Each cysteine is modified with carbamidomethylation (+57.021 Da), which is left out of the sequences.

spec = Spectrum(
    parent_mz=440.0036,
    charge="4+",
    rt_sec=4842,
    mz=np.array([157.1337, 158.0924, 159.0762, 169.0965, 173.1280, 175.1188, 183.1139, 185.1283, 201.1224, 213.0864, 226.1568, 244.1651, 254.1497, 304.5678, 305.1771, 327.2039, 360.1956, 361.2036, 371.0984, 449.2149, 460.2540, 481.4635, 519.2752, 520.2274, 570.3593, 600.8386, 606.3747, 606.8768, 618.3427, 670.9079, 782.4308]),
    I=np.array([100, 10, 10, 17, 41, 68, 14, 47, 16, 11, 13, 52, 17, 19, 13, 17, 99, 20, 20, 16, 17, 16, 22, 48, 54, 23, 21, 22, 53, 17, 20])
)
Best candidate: ALLSATPAIHPDPTKPK (strong, 90%)
Mods: none; Precursor error: -1.7 ppm; From protein: Di/tripeptide transport ATP-binding protein DppF (dppF, A0A0H2ZH52); Location: 252-268; Measured neutral mass: 1755.985 Da
Peak annotations: 244.17: y2, 570.36: y5, 460.25: y8^2, 600.84: y11^2, 185.13: b2, 226.16: y2-18, 157.13: a2, 327.20: PTK internal

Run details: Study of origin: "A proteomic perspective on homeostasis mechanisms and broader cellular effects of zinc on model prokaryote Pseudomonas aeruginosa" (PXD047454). Sample from Pseudomonas aeruginosa PAO1. The sample: material: cells; medium: M9 minimal medium; time: 16 h (mid-log phase). Protein cleavage by trypsin. Run on Q Exactive.